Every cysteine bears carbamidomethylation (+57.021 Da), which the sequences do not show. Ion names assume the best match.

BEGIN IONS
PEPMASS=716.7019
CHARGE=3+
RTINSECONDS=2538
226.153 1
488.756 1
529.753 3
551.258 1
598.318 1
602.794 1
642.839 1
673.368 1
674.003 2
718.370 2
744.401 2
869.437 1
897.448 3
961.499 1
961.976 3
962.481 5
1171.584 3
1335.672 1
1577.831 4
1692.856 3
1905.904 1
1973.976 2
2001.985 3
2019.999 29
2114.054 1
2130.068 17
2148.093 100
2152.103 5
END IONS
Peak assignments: {"226.153": "b_2", "602.794": "b_11++", "673.368": "y_5", "674.003": "y_18+++", "744.401": "y_6", "897.448": "y_16++", "961.976": "y_17++", "962.481": "y_17++ isotope", "1577.831": "y_14", "1692.856": "y_15", "1905.904": "y_17-NH3", "1973.976": "b_18", "2001.985": "y_18-H2O", "2019.999": "y_18", "2148.093": "prec"}
Rank 1: KPETDAQLVAESIAQQLER, carrying a sodium ion in place of a proton (+21.982 Da) at an undetermined site
Match confidence: 0.90
Not ruled out: nothing close
Protein's organism: Caulobacter vibrioides | Measured neutral mass: 2147.084 Da

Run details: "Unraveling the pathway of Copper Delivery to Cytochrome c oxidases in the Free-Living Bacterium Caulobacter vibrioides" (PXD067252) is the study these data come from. The material is from Caulobacter vibrioides NA1000. The sample: strain: NA1000; material: whole cells. Digestion was done with trypsin. The instrument in this experiment was timsTOF Pro.